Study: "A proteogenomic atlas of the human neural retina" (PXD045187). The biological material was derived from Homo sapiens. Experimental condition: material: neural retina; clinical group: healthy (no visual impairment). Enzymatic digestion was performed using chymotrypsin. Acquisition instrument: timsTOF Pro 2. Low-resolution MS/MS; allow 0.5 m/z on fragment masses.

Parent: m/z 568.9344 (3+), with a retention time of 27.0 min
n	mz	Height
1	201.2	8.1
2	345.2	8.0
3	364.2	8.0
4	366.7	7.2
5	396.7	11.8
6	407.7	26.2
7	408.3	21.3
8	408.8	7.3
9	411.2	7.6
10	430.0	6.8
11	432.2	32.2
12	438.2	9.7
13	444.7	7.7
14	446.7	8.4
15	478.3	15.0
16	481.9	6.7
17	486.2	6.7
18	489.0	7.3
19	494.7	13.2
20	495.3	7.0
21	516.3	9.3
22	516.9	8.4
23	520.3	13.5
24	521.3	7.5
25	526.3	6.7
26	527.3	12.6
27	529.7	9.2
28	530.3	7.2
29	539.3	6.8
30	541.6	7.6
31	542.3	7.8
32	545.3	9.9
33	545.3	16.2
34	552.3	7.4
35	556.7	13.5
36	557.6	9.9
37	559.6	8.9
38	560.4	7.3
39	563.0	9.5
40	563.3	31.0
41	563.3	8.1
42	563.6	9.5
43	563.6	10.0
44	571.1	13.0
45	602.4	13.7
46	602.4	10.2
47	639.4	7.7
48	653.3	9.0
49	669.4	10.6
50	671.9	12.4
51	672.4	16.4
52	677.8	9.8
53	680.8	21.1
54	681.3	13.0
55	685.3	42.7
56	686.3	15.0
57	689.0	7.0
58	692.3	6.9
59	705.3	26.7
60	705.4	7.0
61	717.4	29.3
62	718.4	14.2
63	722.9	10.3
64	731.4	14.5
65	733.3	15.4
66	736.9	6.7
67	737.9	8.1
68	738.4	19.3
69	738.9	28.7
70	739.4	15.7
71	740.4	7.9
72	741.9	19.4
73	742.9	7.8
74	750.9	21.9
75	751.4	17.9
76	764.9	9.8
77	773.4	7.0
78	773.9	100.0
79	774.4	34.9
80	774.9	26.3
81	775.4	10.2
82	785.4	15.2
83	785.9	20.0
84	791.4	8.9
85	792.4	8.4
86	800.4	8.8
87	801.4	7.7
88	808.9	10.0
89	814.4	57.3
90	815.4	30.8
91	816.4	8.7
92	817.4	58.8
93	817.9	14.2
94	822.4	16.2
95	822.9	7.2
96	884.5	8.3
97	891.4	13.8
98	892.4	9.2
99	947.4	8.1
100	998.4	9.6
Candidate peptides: {"ASGM[Oxidation]ARDWPDARGIW": "firm, 99%"}
Modified residues: oxidation on M4
Chemical formula: C74H109N23O22S
Theoretical neutral mass: 1703.7838 Da
Matched intensity: 35%
Cleavages seen: 8 of 14
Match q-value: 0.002
Neutral mass: 1703.781 Da
Order not fixed by the main ion series: G3-M4, A5-D7, A11-I14
Peaks accounted for: 773.9 (y13²⁺) | 817.4 (y14²⁺) | 814.4 (y7) | 685.3 (b13-H2O²⁺) | 563.3 (prec-H2O³⁺) | 815.4 (y7 M+1) | 717.4 (y6) | 705.3 (b7) | 407.7 (y7²⁺) | 750.9 (b14²⁺) | 718.4 (y6 M+1) | 891.4 (b8) | 602.4 (y5) | 494.7 (b9²⁺) | 671.9 (y11²⁺) | 892.4 (b8 M+1) | 552.3 (b10²⁺)